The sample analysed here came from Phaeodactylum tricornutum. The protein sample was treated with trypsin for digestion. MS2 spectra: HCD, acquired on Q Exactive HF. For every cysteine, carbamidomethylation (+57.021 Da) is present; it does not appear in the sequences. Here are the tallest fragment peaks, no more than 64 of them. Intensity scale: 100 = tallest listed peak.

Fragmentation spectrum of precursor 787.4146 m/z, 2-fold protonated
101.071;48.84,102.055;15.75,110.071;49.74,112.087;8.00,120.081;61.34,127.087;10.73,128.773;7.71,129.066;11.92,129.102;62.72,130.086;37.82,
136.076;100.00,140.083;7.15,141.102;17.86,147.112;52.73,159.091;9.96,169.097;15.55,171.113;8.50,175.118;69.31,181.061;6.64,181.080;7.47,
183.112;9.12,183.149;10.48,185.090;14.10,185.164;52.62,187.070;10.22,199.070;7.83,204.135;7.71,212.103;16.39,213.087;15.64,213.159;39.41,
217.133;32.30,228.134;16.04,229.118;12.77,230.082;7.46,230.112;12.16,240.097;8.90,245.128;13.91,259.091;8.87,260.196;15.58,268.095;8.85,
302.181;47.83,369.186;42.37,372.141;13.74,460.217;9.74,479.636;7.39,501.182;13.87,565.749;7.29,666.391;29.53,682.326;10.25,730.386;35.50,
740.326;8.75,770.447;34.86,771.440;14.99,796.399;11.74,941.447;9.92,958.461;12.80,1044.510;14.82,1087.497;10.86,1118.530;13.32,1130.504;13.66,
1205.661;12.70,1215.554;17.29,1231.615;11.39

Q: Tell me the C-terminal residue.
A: K (lysine).

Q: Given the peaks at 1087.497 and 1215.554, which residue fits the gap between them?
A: Difference 128.057, in line with glutamine (Q) (residue mass 128.059).

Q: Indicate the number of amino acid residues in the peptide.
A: 13 residues in total.

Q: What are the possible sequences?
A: RPDPTDLYEQVLK
Chance of being right: 99%

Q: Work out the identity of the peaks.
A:
101.071 → imm. Q
102.055 → imm. E
112.087 → imm. R-NH3
129.102 → y1-H2O
130.086 → y1-NH3
136.076 → imm. Y
147.112 → y1
260.196 → y2
369.186 → b3
682.326 → b6
941.447 → b8-NH3
958.461 → b8
1087.497 → b9
1205.661 → y10
1215.554 → b10

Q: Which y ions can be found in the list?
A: y1, y2 and y10.